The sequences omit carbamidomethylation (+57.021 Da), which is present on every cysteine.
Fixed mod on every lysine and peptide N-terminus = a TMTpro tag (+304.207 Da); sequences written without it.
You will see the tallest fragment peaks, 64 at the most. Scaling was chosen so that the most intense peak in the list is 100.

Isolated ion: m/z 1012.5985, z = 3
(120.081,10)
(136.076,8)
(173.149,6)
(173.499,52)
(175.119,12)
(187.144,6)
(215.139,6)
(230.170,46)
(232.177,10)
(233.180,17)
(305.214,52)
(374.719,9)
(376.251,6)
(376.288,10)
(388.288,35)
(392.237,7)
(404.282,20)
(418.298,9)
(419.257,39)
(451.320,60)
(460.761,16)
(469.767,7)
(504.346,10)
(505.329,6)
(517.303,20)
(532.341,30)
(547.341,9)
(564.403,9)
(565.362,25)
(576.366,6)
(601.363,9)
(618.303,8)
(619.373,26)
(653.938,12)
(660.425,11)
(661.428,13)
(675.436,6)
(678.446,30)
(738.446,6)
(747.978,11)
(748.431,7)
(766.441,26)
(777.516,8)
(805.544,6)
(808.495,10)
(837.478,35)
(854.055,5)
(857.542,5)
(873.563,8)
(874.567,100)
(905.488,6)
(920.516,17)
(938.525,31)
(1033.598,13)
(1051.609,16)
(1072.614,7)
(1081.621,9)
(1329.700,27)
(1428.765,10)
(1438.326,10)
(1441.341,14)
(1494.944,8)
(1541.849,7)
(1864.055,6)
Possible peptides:
#1 NLSFATIYDVLSTKPVLNK 0.99
Mods: only the fixed ones
Chemical formula: C122[13C]21H234N26[15N]6O38
Mass error: -5.0 ppm
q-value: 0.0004
Taxon: Rattus norvegicus
Assigned peaks: 451.320 is y(1); 565.362 is y(2); 678.446 is y(3); 777.516 is y(4); 874.567 is y(5); 653.938 is y(6)++; 1494.944 is y(8); 747.978 is y(8)++; 854.055 is y(10)++; 419.257 is b(1); 532.341 is b(2); 619.373 is b(3); 766.441 is b(4); 837.478 is b(5); 938.525 is b(6); 1051.609 is b(7); 1329.700 is b(9); 1428.765 is b(10); 1541.849 is b(11); 1081.621 is b(14)++; 857.542 is y(5)-NH3; 601.363 is b(3)-H2O; 748.431 is b(4)-H2O; 920.516 is b(6)-H2O; 1033.598 is b(7)-H2O; 1072.614 is b(14)-H2O++; 504.346 is a(2); 738.446 is a(4); 187.144 is TI-CO internal; 215.139 is TI internal; 120.081 is Imm-F; 136.076 is Imm-Y; 305.214 is tag ion

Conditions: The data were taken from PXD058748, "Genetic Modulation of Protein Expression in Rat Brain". Taxonomy: Rattus norvegicus. Experimental condition: material: whole brain. Digestion was done with trypsin. These are HCD spectra acquired on Orbitrap Fusion.